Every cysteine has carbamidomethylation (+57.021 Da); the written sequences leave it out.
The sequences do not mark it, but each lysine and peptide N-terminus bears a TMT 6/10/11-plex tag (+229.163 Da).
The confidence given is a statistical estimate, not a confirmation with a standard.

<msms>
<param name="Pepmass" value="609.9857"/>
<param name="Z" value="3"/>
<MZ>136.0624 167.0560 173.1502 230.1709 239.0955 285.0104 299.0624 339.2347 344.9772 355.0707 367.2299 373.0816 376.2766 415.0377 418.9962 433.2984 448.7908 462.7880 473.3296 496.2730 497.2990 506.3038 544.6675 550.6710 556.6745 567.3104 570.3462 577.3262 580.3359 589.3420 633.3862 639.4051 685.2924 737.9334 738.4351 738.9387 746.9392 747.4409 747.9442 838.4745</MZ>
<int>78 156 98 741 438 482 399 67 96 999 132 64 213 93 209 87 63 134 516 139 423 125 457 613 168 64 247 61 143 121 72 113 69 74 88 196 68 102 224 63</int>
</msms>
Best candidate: HEAKS[+79.9663]PS[+79.9663]PK
Estimated probability: 99%
PTMs: phosphorylation on S5 and phosphorylation on S7 | Chemical formula: C66[13C]12H131N16[15N]3O26P2 | Precursor mass error: +2.8 ppm | Explained intensity: 30% | Precursor neutral mass: 1826.935 Da | Order taken from the database: S5-S7
Annotation:
* 230.17 = cleaved tag
* 339.23 = a1
* 367.23 = b1
* 376.28 = y1
* 462.79 = b4^2
* 473.33 = y2
* 496.27 = b2
* 497.30 = b5-H3PO4^2
* 567.31 = b3
* 577.33 = parent-H3PO4^3
* 639.41 = y4-H3PO4

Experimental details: The specimen is from Mus musculus. Conditions of this sample: strain: C57BL/6J; material: pancreatic islets.